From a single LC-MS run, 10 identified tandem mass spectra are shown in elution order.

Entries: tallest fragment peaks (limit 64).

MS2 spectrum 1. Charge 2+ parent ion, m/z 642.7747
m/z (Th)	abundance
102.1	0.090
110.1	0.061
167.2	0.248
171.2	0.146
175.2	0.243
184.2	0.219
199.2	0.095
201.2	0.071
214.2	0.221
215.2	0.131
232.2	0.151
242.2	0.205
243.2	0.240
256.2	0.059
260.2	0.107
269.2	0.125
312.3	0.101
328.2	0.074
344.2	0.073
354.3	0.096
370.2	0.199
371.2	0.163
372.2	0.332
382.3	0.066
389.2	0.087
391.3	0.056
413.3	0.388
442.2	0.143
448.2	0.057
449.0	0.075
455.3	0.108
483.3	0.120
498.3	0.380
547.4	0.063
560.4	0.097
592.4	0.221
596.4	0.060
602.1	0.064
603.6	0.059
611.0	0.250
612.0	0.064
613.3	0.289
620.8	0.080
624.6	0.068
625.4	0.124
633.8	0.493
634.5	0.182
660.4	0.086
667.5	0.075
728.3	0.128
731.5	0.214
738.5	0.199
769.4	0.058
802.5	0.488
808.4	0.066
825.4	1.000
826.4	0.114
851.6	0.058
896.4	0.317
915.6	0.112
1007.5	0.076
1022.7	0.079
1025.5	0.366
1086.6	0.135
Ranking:
1. QMEAPDDWHR (high)
Molecular formula: C54H77N17O18S; Bond coverage: 8 of 9; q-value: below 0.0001; Measured neutral mass: 1283.535 Da; Stretches of unproven order: Q1-M2
Ion assignments: 825.4 -> y6, 633.8 -> prec-18^2, 413.3 -> y6^2, 498.3 -> y3, 1025.5 -> y8, 372.2 -> b3-17, 896.4 -> y7, 613.3 -> y4, 175.2 -> y1, 243.2 -> b2-17, 242.2 -> b2-18, 232.2 -> a2, 442.2 -> b4-18, 728.3 -> y5, 826.4 -> y6 isotope, 260.2 -> b2, 312.3 -> y2, 389.2 -> b3, 1007.5 -> y8-18, 449.0 -> y7^2, 808.4 -> y6-17, 110.1 -> imm. H, 596.4 -> y4-17, 769.4 -> b7-18

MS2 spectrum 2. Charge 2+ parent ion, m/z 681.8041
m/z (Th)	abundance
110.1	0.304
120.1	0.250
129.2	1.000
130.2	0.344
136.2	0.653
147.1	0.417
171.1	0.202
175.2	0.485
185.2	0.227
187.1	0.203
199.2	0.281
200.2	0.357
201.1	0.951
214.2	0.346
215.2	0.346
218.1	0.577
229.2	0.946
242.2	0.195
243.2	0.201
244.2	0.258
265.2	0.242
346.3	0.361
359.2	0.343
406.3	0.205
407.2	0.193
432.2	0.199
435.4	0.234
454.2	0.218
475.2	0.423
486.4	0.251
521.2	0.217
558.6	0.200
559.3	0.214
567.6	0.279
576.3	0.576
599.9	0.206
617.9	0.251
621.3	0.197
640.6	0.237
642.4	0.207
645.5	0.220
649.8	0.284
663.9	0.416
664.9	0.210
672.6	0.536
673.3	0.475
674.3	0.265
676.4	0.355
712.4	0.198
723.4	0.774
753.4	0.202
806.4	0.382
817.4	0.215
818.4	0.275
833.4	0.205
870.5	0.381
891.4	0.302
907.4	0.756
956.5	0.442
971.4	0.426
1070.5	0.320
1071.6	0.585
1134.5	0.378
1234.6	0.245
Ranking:
1. VEYTM(+15.99)FTEGNR (high)
Molecular formula: C58H87N15O21S; Bond coverage: 8 of 10; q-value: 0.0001; Protein: Uncharacterized protein (SPN3US_0263, G5DF06); Position in protein: 221-231; Measured neutral mass: 1361.594 Da; Stretches of unproven order: V1-E2, G9-N10
Ion assignments: 201.1 -> a2, 229.2 -> b2, 723.4 -> y6, 136.2 -> imm. Y, 576.3 -> y5, 672.6 -> prec-18^2, 175.2 -> y1, 971.4 -> y8, 475.2 -> y4, 870.5 -> y7, 1134.5 -> y9, 346.3 -> y3, 486.4 -> y8^2, 120.1 -> imm. F

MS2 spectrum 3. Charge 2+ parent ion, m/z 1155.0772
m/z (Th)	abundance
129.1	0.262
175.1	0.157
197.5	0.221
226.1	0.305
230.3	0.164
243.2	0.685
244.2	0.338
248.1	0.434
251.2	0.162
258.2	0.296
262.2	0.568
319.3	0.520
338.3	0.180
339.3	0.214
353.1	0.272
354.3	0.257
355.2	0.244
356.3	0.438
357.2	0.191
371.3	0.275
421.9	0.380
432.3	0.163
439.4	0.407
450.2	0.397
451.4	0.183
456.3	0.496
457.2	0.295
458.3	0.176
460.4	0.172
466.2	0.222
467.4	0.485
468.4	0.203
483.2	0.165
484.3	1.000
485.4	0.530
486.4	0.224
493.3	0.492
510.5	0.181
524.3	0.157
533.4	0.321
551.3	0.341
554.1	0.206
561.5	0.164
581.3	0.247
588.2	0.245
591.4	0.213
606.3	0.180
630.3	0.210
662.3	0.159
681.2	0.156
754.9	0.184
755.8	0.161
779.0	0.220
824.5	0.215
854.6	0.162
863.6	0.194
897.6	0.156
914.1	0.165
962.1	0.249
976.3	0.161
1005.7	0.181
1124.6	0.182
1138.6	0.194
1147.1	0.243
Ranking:
1. KNQIPC(+57.02)LNSTNYSVEEIATK (fairly high)
Molecular formula: C98H161N27O35S; Bond coverage: 9 of 19; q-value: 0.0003; Measured neutral mass: 2308.140 Da; Stretches of unproven order: K1-N2, C6-L7, N8-E15, T19-K20
Ion assignments: 484.3 -> b4, 243.2 -> b2, 319.3 -> y3, 456.3 -> a4, 467.4 -> b4-17, 248.1 -> y2, 226.1 -> b2-17, 371.3 -> b3, 353.1 -> b3-18, 129.1 -> y1-18, 581.3 -> b5, 466.2 -> b4-18, 468.4 -> b4-17 isotope, 1138.6 -> b10-18, 561.5 -> y5, 432.3 -> y4, 854.6 -> b7

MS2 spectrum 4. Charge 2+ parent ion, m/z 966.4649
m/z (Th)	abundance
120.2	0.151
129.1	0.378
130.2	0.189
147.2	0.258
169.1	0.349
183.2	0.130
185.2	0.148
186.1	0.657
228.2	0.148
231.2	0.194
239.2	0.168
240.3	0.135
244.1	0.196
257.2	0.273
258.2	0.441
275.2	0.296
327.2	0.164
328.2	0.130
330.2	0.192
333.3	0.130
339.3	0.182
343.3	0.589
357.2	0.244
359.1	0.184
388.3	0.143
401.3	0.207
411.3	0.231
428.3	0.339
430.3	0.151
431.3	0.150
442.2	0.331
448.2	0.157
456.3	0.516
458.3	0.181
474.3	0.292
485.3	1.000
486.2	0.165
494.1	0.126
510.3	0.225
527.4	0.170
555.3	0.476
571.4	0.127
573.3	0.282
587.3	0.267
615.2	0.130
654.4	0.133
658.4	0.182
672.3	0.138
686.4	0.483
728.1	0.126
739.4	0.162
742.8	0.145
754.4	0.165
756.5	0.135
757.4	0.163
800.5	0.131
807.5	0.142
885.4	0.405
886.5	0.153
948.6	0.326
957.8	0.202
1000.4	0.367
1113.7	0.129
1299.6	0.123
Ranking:
1. GQFDGQWLDERDPLQK (high)
Molecular formula: C85H126N24O28; Bond coverage: 12 of 15; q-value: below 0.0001; Measured neutral mass: 1930.915 Da; Stretches of unproven order: G1-Q2, G5-Q6, R11-D12
Ion assignments: 485.3 -> y4, 186.1 -> b2, 885.4 -> y7, 129.1 -> y1-18, 1000.4 -> y8, 169.1 -> b2-17, 275.2 -> y2, 257.2 -> y2-18, 147.2 -> y1, 486.2 -> y4 isotope, 739.4 -> y6-17, 448.2 -> b4, 886.5 -> y7 isotope, 120.2 -> imm. F, 430.3 -> b4-18, 742.8 -> y12^2, 388.3 -> y3, 756.5 -> y6, 800.5 -> y13^2, 333.3 -> b3, 615.2 -> b6-18, 1113.7 -> y9, 1299.6 -> y10

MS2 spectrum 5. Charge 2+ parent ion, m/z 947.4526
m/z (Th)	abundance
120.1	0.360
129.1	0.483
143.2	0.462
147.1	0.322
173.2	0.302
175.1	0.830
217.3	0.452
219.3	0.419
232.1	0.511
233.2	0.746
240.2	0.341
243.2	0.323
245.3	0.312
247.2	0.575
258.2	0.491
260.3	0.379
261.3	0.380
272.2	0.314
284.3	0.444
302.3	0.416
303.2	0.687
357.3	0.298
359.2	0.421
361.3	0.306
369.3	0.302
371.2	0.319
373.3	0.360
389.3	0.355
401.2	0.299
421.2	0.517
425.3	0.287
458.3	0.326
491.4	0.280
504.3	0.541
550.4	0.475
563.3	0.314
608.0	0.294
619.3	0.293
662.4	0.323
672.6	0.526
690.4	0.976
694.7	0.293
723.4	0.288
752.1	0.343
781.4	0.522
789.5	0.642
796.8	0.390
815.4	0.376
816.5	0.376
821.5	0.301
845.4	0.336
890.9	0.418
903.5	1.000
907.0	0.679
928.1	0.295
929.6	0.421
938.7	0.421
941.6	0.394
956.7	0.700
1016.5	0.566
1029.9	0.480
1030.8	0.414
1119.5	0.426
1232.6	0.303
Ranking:
1. FIC(+57.02)AAVLTDDREENQL (fairly high)
Molecular formula: C80H128N22O29S; Bond coverage: 7 of 15; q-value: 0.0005; Protein: Uncharacterized protein (SPN3US_0109, G5DEK2); Position in protein: 145-160; Measured neutral mass: 1892.891 Da; Stretches of unproven order: F1-I2, T8-D9, D10-N14, Q15-L16
Ion assignments: 903.5 -> y7, 233.2 -> a2, 421.2 -> b3, 1119.5 -> y9, 938.7 -> prec-18^2, 261.3 -> b2, 260.3 -> y2, 662.4 -> b6, 563.3 -> b5, 1232.6 -> y10, 357.3 -> y3-17, 608.0 -> y10-18^2

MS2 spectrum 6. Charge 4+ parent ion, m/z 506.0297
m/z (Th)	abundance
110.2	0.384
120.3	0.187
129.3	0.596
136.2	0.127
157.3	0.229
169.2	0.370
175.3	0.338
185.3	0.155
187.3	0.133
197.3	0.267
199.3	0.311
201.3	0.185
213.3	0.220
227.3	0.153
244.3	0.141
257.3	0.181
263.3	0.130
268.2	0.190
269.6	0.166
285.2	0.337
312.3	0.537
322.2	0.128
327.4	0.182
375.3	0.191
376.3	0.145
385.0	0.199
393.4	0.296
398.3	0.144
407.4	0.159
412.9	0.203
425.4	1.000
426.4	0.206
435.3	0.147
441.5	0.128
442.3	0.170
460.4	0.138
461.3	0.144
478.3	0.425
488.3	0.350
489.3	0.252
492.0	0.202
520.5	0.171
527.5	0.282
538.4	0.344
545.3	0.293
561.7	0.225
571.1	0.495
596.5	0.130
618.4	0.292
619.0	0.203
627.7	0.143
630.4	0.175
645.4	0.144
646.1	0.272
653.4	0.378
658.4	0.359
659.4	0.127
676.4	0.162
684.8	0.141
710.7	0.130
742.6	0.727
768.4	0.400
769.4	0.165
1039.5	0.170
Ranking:
1. HFLM(+15.99)IKPVASLDDILHR (high)
Molecular formula: C92H149N25O24S; Bond coverage: 14 of 16; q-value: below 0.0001; Measured neutral mass: 2020.090 Da; Stretches of unproven order: H1-F2, K6-P7
Ion assignments: 425.4 -> y3, 742.6 -> b13^2, 312.3 -> y2, 571.1 -> b10^2, 768.4 -> y6, 110.2 -> imm. H, 653.4 -> y5, 658.4 -> b5, 538.4 -> y4, 175.3 -> y1, 285.2 -> b2, 545.3 -> b4, 618.4 -> y11^2 or b11-18^2, 527.5 -> b9^2, 213.3 -> y3^2, 426.4 -> y3 isotope, 492.0 -> b8^2, 385.0 -> y6^2 or b6-18^2, 327.4 -> y5^2, 257.3 -> a2, 630.4 -> a5, 520.5 -> y9^2, 442.3 -> b7^2, 1039.5 -> y9, 398.3 -> b3, 627.7 -> b11^2, 684.8 -> b12^2, 441.5 -> y7^2, 659.4 -> b5 isotope

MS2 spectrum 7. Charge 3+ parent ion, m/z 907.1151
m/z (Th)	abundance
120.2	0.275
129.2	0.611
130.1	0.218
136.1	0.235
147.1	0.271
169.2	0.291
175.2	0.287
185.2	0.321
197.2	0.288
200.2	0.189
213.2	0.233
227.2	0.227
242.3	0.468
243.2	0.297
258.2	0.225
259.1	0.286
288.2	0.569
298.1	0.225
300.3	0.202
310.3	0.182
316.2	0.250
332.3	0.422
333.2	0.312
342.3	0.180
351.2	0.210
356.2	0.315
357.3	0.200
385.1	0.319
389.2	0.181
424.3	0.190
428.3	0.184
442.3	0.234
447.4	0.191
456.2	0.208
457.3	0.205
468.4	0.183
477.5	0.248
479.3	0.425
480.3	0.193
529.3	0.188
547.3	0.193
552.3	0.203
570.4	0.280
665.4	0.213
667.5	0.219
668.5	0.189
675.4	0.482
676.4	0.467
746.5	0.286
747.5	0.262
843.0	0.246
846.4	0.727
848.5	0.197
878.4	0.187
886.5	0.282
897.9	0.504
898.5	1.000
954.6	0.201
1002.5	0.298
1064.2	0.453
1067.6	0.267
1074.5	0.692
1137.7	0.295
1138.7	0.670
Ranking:
1. EM(+15.99)GSATPEEPVLFIKPETALC(+57.02)DIR (fairly high)
Molecular formula: C118H191N29O40S2; Bond coverage: 6 of 23; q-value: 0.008; Measured neutral mass: 2718.323 Da; Stretches of unproven order: E1-T6, P7-E9, P10-K15, P16-E17, T18-D22
Ion assignments: 1074.5 -> y9, 288.2 -> y2, 1064.2 -> y18^2, 175.2 -> y1, 259.1 -> b2-18, 886.5 -> y15^2, 120.2 -> imm. F, 316.2 -> b3-18, 848.5 -> y7

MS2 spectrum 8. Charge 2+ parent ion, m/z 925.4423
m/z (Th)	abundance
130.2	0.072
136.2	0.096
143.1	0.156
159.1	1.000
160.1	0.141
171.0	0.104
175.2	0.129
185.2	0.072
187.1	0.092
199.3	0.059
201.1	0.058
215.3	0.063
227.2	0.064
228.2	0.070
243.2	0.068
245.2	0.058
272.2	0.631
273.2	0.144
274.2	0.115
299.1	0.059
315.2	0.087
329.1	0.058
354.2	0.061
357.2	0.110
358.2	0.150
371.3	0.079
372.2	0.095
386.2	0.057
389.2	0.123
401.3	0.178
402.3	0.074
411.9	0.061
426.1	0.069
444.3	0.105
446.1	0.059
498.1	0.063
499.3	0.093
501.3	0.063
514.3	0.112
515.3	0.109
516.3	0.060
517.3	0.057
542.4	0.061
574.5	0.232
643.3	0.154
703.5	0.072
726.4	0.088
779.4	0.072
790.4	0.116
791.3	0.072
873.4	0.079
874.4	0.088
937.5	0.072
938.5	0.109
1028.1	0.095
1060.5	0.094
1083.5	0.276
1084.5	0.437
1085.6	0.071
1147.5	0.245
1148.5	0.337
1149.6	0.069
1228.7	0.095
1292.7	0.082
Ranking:
1. GIWSDGSPLFM(+15.99)EIEPR (high)
Molecular formula: C83H124N20O26S; Bond coverage: 11 of 15; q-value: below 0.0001; Measured neutral mass: 1848.870 Da; Stretches of unproven order: G1-I2, D5-S7, P8-L9
Ion assignments: 159.1 -> imm. W, 272.2 -> y2, 1147.5 -> y9, 574.5 -> y9^2, 401.3 -> y3, 143.1 -> a2, 643.3 -> y5, 175.2 -> y1, 790.4 -> y6, 514.3 -> y4, 357.2 -> b3, 444.3 -> b4, 171.0 -> b2, 1060.5 -> b10, 937.5 -> y7, 703.5 -> b7, 791.3 -> y6 isotope, 426.1 -> b4-18, 329.1 -> a3

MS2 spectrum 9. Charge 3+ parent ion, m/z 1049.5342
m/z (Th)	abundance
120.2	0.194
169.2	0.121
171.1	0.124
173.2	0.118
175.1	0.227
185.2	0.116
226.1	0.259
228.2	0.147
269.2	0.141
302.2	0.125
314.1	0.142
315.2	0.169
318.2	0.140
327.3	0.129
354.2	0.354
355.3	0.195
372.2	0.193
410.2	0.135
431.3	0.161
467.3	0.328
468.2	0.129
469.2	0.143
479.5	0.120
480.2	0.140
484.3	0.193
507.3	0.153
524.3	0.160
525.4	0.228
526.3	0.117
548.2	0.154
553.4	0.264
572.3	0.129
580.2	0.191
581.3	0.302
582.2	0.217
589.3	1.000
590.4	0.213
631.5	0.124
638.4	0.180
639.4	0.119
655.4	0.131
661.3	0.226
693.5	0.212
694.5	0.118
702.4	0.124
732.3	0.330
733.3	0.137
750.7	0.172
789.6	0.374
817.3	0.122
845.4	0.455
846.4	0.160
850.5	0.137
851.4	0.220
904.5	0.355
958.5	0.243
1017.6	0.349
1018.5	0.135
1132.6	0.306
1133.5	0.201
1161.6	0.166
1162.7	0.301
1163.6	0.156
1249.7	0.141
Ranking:
1. GHHTDIAIIM(+15.99)GLAGNEPATVDIDSIPGFIR (high)
Molecular formula: C138H220N38O44S; Bond coverage: 14 of 29; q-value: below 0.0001; Measured neutral mass: 3145.581 Da; Stretches of unproven order: G1-D5, I9-M10, A13-V20, P26-I29
Ion assignments: 589.3 -> y5, 845.4 -> b8, 789.6 -> y7, 904.5 -> y8, 1017.6 -> y9, 732.3 -> b7, 1132.6 -> y10, 1162.7 -> b11, 553.4 -> b10^2, 958.5 -> b9 or b19^2, 175.1 -> y1, 661.3 -> b6, 590.4 -> y5 isotope, 1133.5 -> y10 isotope, 120.2 -> imm. F, 638.4 -> b12^2, 846.4 -> b8 isotope, 1163.6 -> b11 isotope, 548.2 -> b5, 314.1 -> b3-18, 733.3 -> b7 isotope, 1018.5 -> y9 isotope, 572.3 -> y5-17, 702.4 -> y6

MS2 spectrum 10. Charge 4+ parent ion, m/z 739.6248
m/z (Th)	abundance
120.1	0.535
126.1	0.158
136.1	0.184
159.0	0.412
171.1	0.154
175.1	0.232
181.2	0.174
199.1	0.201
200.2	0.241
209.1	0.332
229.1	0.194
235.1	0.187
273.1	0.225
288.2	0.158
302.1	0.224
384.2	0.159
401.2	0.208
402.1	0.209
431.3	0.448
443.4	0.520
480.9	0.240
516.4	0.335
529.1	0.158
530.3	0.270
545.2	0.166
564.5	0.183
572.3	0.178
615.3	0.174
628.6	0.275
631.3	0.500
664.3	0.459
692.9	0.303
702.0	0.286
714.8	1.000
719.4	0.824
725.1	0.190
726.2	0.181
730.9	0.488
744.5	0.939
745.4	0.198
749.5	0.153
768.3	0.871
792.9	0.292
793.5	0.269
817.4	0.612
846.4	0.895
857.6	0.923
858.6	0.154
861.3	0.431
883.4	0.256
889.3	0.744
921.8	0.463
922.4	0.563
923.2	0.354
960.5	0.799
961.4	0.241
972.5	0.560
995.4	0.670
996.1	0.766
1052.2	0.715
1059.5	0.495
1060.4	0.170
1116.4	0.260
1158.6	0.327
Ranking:
1. (+42.01)-M(+15.99)TESFAQLFEESLKEIETRPGSIVR (high)
Molecular formula: C129H207N33O44S; Bond coverage: 15 of 24; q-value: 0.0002; Measured neutral mass: 2954.470 Da; Stretches of unproven order: M1-T2, K14-E15, I16-E17, T18-V24
Ion assignments: 744.5 -> y19^3, 857.6 -> y15^2, 846.4 -> y22^3, 768.3 -> y20^3, 889.3 -> y23^3, 1052.2 -> y18^2, 995.4 -> y17^2, 817.4 -> y21^3, 922.4 -> y16^2, 120.1 -> imm. F, 443.4 -> y8^2, 664.3 -> y17^3, 692.9 -> y12^2, 792.9 -> y14^2, 702.0 -> y18^3, 1116.4 -> y19^2, 175.1 -> y1, 273.1 -> b2-18, 402.1 -> b3-18, 725.1 -> b6, 564.5 -> y10^2, 572.3 -> y15^3, 615.3 -> y16^3, 529.1 -> y14^3, 749.5 -> y13^2

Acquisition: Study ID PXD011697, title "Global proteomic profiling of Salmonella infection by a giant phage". In terms of species, the sample is from Salmonella phage SPN3US. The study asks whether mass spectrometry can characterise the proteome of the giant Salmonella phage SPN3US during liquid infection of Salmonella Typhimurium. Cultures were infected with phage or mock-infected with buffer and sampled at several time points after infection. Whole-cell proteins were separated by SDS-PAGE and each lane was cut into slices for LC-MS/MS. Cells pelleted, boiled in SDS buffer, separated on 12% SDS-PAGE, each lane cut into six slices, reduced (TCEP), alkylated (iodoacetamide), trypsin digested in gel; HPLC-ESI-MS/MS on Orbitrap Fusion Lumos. Conditions of this sample: material: cells; medium: M9CA medium with glucose. Peptides were produced with trypsin as the protease. Run on Orbitrap Fusion Lumos. Fragment m/z values are accurate only to about 0.5.